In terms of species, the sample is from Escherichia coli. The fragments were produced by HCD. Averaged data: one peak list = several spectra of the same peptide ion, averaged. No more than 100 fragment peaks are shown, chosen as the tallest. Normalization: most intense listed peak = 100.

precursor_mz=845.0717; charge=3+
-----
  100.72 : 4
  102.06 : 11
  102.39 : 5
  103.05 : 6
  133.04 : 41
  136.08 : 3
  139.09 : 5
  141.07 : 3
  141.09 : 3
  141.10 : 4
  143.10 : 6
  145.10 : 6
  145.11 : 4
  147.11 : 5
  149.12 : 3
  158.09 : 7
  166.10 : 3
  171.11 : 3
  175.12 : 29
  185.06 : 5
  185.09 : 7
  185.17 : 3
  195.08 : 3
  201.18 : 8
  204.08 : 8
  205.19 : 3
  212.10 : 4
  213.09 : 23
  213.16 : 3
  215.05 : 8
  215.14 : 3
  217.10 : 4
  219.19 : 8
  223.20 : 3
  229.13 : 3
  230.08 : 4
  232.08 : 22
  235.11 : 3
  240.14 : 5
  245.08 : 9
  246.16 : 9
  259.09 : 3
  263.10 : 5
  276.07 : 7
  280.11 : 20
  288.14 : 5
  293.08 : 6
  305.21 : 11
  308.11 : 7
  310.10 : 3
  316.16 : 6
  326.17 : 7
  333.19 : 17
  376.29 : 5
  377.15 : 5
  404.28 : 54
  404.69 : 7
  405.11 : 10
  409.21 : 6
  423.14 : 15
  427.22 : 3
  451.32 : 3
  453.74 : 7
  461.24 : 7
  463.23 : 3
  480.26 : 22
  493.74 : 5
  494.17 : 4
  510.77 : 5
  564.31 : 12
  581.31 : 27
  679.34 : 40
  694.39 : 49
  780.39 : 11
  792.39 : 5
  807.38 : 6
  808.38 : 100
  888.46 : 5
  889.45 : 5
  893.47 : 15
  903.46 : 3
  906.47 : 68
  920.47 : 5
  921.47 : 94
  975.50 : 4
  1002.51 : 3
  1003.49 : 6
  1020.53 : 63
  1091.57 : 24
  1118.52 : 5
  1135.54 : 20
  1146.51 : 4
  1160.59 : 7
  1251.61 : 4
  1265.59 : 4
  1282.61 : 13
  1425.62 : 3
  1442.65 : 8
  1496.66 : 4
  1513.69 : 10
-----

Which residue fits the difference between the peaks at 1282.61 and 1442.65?
Gap 160.04: cysteine (C) with carbamidomethylation, residue mass 160.03.

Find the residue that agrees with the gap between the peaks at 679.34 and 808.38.
For a gap of 129.04, the match is glutamate (E), with residue mass 129.04.

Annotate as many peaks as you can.
808.38 = b4; 921.47 = b5; 906.47 = y8; 404.28 = b1; 694.39 = y6; 133.04 = Imm-C(cam); 679.34 = b3; 175.12 = y1; 581.31 = y5; 1091.57 = b7; 213.09 = int. PD; 480.26 = y4; 232.08 = int. AC[+57.0215]; 1135.54 = y10; 280.11 = int. C[+57.0215]F-CO; 333.19 = y3; 423.14 = int. C[+57.0215]FD; 893.47 = a5; 1282.61 = y11; 564.31 = b2; 102.06 = Imm-E; 780.39 = a4; 305.21 = whole tag; 405.11 = int. C[+57.0215]DE; 245.08 = int. DE; 246.16 = y2; 1442.65 = y12; 204.08 = int. AC[+57.0215]-CO; 158.09 = y1-NH3; 276.07 = int. C[+57.0215]D; 308.11 = int. C[+57.0215]F; 185.09 = int. PD-CO; 453.74 = y8 2+; 326.17 = int. PDL; 1003.49 = y9-NH3; 316.16 = y3-NH3; 377.15 = int. FDN; 263.10 = int. FD; 376.29 = a1; 889.45 = y8-NH3; 792.39 = y7-NH3; 888.46 = y8-H2O; 1118.52 = y10-NH3; 1251.61 = b8; 217.10 = int. FS-H2O; 230.08 = int. DN; 212.10 = int. NP; 494.17 = int. AC[+57.0215]FD; 1265.59 = y11-NH3; 1496.66 = y13-NH3; 229.13 = y2-NH3; 463.23 = y4-NH3; 235.11 = int. FS; 427.22 = int. PDLT; 171.11 = int. VA; 213.16 = int. LV; 1425.62 = y12-NH3; 185.17 = int. LV-CO; 215.14 = int. LT; 903.46 = b5-H2O

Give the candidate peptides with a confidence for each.
[+304.2054]-VC[+57.0215]DELVAC[+57.0215]FDNPDLTFSAR, probability 99%

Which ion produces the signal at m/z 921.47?
m/z 921.47: b5, the first 5 residues (VCDEL), charge 1+.

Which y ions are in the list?
y1, y2, y3, y4, y5, y6, y8, y10, y11 and y12.

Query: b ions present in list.
b1, b2, b3, b4, b5, b7 and b8.

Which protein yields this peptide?
Glutamate--cysteine ligase (gshA, P0A6W9), residues 432 to 450.